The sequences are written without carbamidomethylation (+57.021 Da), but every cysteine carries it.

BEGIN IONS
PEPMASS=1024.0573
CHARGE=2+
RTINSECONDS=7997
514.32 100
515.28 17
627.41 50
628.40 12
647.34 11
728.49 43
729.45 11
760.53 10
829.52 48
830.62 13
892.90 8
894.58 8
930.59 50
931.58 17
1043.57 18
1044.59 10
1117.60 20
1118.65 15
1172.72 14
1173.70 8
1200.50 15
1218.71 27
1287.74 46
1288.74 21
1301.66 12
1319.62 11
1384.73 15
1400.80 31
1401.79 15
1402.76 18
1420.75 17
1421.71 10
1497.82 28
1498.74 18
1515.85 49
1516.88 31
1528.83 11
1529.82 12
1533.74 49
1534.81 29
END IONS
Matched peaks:
m/z 514.32: y4
m/z 627.41: y5
m/z 728.49: y6
m/z 829.52: y7
m/z 930.59: y8
m/z 1043.57: y9
m/z 1172.72: y10
m/z 1287.74: y11
m/z 1400.80: y12
m/z 1528.83: y13
m/z 647.34: b5
m/z 760.53: b6
m/z 1117.60: b9
m/z 1218.71: b10
m/z 1319.62: b11
m/z 1420.75: b12
m/z 1533.74: b13
m/z 1301.66: b11-H2O
m/z 1402.76: b12-H2O
m/z 1515.85: b13-H2O
m/z 515.28: y4 13C
m/z 628.40: y5 13C
m/z 729.45: y6 13C
m/z 830.62: y7 13C
m/z 931.58: y8 13C
m/z 1044.59: y9 13C
m/z 1118.65: b9 13C
m/z 1173.70: y10 13C
m/z 1288.74: y11 13C
m/z 1401.79: y12 13C
m/z 1421.71: b12 13C
m/z 1516.88: b13-H2O 13C
m/z 1529.82: y13 13C
m/z 1534.81: b13 13C
Proposed peptide: YLELQIDELTTTLPELR - confident, 99%
PTMs: none
Chemical formula: C92H151N21O31
Theoretical neutral mass: 2046.0885 Da
Precursor mass error: +5.6 ppm
Bonds covered: 10 of 16
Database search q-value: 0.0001
Species: Bdellovibrio bacteriovorus
Order not shown by the fragments: Y1-L4, P14-R17

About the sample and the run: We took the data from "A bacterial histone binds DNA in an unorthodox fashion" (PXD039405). Sample details: organism: Bdellovibrio bacteriovorus; material: cells; extract: sucrose gradient top fraction (soluble cytosolic proteins); method: LTQ Orbitrap Velos, CID, 120 min stepped gradient. Digestion was done with trypsin. The experiment used CID for fragmentation. Fragment tolerance: 0.5 m/z.